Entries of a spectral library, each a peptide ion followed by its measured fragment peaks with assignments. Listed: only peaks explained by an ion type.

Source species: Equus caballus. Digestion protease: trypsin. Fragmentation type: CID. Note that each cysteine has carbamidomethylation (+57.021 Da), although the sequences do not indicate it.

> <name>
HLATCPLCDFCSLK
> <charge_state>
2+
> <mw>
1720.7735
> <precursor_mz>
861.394
MZ abundance annotation
86.096 5 imm(L/I)
110.071 37 imm(H)
129.102 7 y1-H2O+
130.088 5 y1-NH3+
147.112 18 y1+
223.155 48 a2+
251.150 100 b2+
262.085 7 internal TC
304.178 21 b3-H2O+
322.188 19 b3+
347.226 10 y3+
405.225 7 b4-H2O+
423.230 5 b4+
583.262 19 b5+
654.329 20 y5+
769.349 6 y6+
793.389 14 b7+
852.392 17 parent-H2O++
1139.520 19 y9+
1299.543 8 y10+
1400.591 9 y11+
1401.604 11 y11+ isotope
1471.636 25 y12+
Estimated probability: 99%